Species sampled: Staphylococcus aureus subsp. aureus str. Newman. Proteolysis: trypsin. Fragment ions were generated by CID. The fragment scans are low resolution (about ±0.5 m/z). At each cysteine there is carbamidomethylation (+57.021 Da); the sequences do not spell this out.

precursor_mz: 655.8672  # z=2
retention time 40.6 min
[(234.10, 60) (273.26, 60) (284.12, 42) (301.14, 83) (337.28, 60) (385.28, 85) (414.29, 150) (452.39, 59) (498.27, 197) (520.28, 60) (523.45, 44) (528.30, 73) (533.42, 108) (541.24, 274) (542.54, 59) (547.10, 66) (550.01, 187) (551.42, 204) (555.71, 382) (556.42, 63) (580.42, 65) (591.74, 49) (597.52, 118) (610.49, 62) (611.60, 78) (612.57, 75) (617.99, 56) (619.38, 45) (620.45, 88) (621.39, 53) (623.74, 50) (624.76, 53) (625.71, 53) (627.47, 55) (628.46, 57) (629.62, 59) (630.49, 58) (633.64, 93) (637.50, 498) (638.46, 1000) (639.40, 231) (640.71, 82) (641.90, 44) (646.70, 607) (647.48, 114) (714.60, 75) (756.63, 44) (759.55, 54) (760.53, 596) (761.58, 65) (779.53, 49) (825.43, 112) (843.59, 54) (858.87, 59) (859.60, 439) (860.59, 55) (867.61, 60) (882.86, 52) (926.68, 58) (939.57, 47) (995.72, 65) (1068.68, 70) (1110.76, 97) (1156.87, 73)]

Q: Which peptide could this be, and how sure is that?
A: SLDK[Label:13C(6)15N(2)]VYNQTVK[Label:13C(6)15N(2)]
Conf.: 0.99

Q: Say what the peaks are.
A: y3-H2O (337.28) | b4 (452.39) | y8^2+ (498.27) | a5 (523.45) | b5-H2O (533.42) | b5 (551.42) | y9^2+ (555.71) | y5-NH3 (580.42) | y5 (597.52) | precursor-H2O^2+ (646.70) | b6 (714.60) | y6 (760.53) | y6 isotope (761.58) | y7 (859.60) | y7 isotope (860.59) | b8-NH3 (939.57) | y8 (995.72) | y9 (1110.76) | b10 (1156.87)

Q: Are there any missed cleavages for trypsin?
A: No site was missed.

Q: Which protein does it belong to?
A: Leucine--tRNA ligase (leuS, A6QHU1), residues 653 to 663.

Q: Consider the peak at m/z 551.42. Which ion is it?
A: The signal at m/z 551.42 is annotated b5: the first 5 residues (SLDKV), charge 1+.